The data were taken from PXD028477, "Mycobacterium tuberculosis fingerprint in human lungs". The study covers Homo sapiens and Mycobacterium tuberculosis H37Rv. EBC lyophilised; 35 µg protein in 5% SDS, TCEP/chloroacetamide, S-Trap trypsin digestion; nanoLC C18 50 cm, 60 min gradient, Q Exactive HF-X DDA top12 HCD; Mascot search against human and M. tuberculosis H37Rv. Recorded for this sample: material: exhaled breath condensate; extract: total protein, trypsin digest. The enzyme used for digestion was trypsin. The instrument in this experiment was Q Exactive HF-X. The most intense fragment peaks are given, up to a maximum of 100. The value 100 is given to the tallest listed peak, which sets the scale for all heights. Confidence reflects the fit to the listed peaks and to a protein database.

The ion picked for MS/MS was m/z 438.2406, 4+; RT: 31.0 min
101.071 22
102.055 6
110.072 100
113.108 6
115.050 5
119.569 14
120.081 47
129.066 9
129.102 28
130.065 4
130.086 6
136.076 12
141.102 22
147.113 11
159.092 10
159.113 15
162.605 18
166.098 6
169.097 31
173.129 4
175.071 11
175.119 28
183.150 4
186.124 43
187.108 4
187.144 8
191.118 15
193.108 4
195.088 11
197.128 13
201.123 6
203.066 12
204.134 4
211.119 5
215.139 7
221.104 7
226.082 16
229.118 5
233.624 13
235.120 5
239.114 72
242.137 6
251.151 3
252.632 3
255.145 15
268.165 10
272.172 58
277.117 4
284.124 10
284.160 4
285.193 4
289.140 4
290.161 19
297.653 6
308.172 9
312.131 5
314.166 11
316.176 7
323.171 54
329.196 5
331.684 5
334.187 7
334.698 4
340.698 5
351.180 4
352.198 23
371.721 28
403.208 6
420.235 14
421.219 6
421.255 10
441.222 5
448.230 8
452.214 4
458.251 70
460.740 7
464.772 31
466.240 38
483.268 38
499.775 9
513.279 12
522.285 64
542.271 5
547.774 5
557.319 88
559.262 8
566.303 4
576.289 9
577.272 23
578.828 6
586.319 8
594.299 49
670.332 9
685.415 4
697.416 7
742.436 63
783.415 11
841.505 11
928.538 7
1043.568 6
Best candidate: HTLNQIDSVK[Carbamidomethyl]VWPR
Chance of being right: 0.90
Alternatives: none
PTMs: carbamidomethylation on K10
Monoisotopic mass: 1748.9322 Da
Error: +0.6 ppm
Share of listed intensity explained: 63%
Protein match: Alpha-2-HS-glycoprotein (AHSG, P12763)
Position in protein: 58-71
Residues whose order the peaks leave open: H1-T2
Identified fragments:
110.072 → imm. H
557.319 → y4
239.114 → b2
458.251 → y3
522.285 → y8++
742.436 → y5
272.172 → y2
594.299 → b5
466.240 → b4
169.097 → internal-SV-H2O
464.772 → y7++
371.721 → y5++
175.119 → y1
352.198 → b3
577.272 → b5-NH3
101.071 → imm. Q
255.145 → y2-NH3
159.113 → internal-SV-CO
233.624 → b4++
197.128 → internal-TL-H2O
513.279 → y8-H2O++
203.066 → internal-DS
175.071 → internal-DS-CO
841.505 → y6
159.092 → imm. W
421.255 → y6++
576.289 → b5-H2O
187.144 → internal-TL-CO
448.230 → b4-H2O
334.187 → b3-H2O
221.104 → b2-H2O
215.139 → internal-TL
928.538 → y7
297.653 → b5++
578.828 → y9++
1043.568 → y8
201.123 → internal-ID-CO
229.118 → internal-ID
211.119 → a2
441.222 → y3-NH3
187.108 → internal-SV
566.303 → a5
289.140 → b5-NH3++
285.193 → internal-VK[Carbamidomethyl]